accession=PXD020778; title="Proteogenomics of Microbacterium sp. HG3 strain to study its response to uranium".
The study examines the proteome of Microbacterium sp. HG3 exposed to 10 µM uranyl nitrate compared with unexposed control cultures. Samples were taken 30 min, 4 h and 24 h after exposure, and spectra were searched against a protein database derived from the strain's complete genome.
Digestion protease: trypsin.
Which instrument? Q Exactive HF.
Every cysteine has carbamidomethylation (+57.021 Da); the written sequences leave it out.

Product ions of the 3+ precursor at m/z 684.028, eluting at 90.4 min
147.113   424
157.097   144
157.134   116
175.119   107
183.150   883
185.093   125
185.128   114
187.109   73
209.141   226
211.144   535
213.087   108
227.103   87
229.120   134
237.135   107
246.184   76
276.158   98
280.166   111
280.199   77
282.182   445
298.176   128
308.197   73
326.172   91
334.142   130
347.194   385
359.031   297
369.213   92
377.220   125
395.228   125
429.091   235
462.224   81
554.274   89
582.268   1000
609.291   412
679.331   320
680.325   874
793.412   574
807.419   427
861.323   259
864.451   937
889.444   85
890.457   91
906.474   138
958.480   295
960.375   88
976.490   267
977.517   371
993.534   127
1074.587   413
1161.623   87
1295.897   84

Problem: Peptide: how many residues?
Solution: Residue count: 19.

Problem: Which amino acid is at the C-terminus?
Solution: K (lysine).

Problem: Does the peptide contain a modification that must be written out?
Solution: None.

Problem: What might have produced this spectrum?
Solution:
#1 PEFHAPPISPLAIAFDAEK 99%

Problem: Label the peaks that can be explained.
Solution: 147.11 -> y1, 157.10 -> internal SP-CO, 157.13 -> internal LA-CO, 183.15 -> internal PI-CO, 185.09 -> internal SP, 185.13 -> internal LA, 211.14 -> internal PI, 227.10 -> b2, 276.16 -> y2, 280.17 -> internal PIS-H2O, 282.18 -> internal PLA, 298.18 -> internal PIS, 308.20 -> internal PPI, 334.14 -> internal AFD, 347.19 -> y3, 369.21 -> internal SPLA, 395.23 -> internal PPIS, 462.22 -> y4, 554.27 -> a5, 582.27 -> b5, 609.29 -> y5, 679.33 -> b6, 680.33 -> y6, 793.41 -> y7, 864.45 -> y8, 889.44 -> b8, 958.48 -> b9-H2O, 976.49 -> b9, 977.52 -> y9, 1074.59 -> y10, 1161.62 -> y11